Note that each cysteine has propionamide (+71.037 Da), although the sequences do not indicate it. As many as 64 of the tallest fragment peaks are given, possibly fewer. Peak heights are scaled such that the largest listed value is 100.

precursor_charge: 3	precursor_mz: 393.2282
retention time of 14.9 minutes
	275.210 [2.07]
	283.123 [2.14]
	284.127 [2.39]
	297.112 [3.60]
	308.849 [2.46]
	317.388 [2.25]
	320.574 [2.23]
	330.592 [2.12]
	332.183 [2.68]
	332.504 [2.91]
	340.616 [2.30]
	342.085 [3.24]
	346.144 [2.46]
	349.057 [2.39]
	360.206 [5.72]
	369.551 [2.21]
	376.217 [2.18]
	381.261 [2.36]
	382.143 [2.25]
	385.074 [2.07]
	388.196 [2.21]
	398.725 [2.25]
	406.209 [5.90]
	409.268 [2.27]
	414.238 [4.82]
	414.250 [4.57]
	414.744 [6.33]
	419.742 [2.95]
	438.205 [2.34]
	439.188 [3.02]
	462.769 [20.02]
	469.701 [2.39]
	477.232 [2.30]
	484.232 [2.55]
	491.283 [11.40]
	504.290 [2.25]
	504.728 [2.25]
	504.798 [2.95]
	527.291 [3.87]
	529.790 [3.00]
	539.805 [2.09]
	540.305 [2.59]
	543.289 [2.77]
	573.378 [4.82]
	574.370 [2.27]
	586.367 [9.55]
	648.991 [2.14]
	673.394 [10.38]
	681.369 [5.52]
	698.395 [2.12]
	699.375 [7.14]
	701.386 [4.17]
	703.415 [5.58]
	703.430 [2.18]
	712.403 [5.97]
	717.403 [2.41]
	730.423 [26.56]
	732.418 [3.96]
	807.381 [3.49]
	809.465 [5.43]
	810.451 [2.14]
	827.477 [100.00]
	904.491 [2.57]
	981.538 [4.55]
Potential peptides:
- VPGPPGSSRPVK, high
Modifications: none | Monoisotopic mass: 1176.6615 Da | Precursor mass error: +1.1 ppm | Matched intensity: 61% | Cleavage: one end was not made by the enzyme
Annotated peaks: 308.849 y9+++, 360.206 y11+++, 388.196 internal GSSR, 406.209 internal PGPPG, 414.238 y8++, 462.769 y9++, 491.283 y10++, 539.805 y11++, 540.305 y11++ isotope, 586.367 y5+, 673.394 y6+, 712.403 y7-H2O+, 730.423 y7+, 809.465 y8-H2O+, 810.451 y8-NH3+, 827.477 y8+, 981.538 y10+

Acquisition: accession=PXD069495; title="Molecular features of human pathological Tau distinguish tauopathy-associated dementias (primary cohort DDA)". The sample analysed here came from Homo sapiens. The peptides result from digestion with trypsin. The instrument in this experiment was timsTOF Pro.